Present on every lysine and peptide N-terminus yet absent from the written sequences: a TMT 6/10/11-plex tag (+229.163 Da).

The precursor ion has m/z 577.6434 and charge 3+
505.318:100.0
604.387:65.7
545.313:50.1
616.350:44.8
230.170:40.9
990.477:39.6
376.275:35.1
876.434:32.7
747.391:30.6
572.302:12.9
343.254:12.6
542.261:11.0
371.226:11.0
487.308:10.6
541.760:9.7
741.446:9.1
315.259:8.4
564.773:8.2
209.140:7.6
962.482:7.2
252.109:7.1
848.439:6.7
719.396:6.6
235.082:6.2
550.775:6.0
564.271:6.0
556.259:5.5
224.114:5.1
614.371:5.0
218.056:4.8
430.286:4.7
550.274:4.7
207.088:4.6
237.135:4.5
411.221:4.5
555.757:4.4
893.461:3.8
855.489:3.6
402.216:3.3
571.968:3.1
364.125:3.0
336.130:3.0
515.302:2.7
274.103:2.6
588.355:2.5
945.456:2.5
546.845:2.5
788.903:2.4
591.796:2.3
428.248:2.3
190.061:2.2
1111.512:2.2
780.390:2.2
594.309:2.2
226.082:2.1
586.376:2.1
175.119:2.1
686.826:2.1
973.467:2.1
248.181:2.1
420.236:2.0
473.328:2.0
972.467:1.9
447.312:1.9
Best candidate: ISDAMENHVEK
Confidence in the match: confident
Other contenders: none
PTMs: only the fixed ones
Formula: C68[13C]8H125N17[15N]2O24S
Error: +0.5 ppm
Intensity explained: 83%
Backbone bonds with an ion: 10 of 10
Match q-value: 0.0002
Neutral mass: 1729.908 Da
Fragment annotation:
| m/z | ion |
|---|---|
| 209.140 | int. HV-28 |
| 224.114 | int. NH-28 |
| 230.170 | whole tag |
| 237.135 | int. HV |
| 252.109 | int. NH |
| 274.103 | int. SDA |
| 315.259 | a1 |
| 343.254 | b1 |
| 371.226 | y4^2 |
| 376.275 | y1 |
| 428.248 | y5^2 |
| 430.286 | b2 |
| 487.308 | y2-18 |
| 505.318 | y2 |
| 545.313 | b3 |
| 555.757 | b8-17^2 |
| 556.259 | b8-17^2 M+1 |
| 564.271 | b8^2 |
| 564.773 | b8^2 M+1 |
| 571.968 | parent-17^3 |
| 586.376 | y3-18 |
| 588.355 | a4 |
| 604.387 | y3 |
| 616.350 | b4 |
| 719.396 | a5 |
| 741.446 | y4 |
| 747.391 | b5 |
| 848.439 | a6 |
| 855.489 | y5 |
| 876.434 | b6 |
| 962.482 | a7 |
| 972.467 | b7-18 |
| 973.467 | b7-18 M+1 |
| 990.477 | b7 |

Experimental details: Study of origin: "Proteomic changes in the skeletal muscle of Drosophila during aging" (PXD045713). The sample was sourced from Drosophila melanogaster. Recorded for this sample: run type: fraction series; strain: w1118; material: thorax (skeletal muscle), male; mixed conditions: age 1 week and 8 weeks; fraction: 10. Digestion was done with trypsin. Acquired on Orbitrap Fusion with HCD.